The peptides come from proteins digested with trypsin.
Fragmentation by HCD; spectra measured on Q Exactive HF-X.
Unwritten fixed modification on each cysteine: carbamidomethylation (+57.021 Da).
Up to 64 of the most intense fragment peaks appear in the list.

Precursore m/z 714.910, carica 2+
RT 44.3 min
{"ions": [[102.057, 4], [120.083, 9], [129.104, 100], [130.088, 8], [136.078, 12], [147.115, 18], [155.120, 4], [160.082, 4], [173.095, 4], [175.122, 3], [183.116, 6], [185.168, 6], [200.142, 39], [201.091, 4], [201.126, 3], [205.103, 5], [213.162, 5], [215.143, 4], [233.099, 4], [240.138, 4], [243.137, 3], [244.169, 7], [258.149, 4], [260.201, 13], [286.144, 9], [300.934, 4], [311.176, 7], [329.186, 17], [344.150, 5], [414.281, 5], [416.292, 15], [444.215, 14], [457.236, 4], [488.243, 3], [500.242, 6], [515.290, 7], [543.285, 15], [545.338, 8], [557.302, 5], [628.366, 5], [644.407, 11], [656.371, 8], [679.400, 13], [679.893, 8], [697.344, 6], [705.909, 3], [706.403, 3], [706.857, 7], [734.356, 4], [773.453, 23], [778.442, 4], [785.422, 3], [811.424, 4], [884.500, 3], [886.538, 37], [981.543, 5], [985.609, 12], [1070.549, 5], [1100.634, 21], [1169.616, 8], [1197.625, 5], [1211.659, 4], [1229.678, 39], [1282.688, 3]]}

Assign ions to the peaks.
- y1 +K, 147.115
- y2 +I, 260.201
- y4 +GV, 416.292
- y5 +E, 545.338
- y6 +V, 644.407
- y7 +E, 773.453
- y8 +I, 886.538
- y9 +V, 985.609
- y10 +D, 1100.634
- y11 +E, 1229.678
- b2 +AK, 200.142
- b3 +E, 329.186
- b4 +D, 444.215
- b5 +V, 543.285
- b6 +I, 656.371
- b7 +E, 785.422
- b10 +VEG, 1070.549
- b11 +V, 1169.616
- y1-H2O, 129.104
- y1-NH3, 130.088
- y11-H2O, 1211.659
- b2-NH3, 183.116
- b3-H2O, 311.176
- a5, 515.290
- prec-H2O 2+, 705.909
- prec-NH3 2+, 706.403
- int. VI-CO, 185.168
- int. VI, 213.162
- int. IE-CO, 215.143
- int. KE-H2O, 240.138
- int. IE, 243.137
- int. KE, 258.149
- int. VEG, 286.144
- int. EDV, 344.150
- int. EDVI, 457.236
- immonium E, 102.057

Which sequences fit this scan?
AKEDVIEVEGVIK (0.99)

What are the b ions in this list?
b2, b3, b4, b5, b6, b7, b10 and b11.

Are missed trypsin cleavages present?
1 skipped, after K2.

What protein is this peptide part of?
Translation initiation factor IF-1 (infA, A0A1D2KUH5, Brochothrix thermosphacta), residues 2 to 14.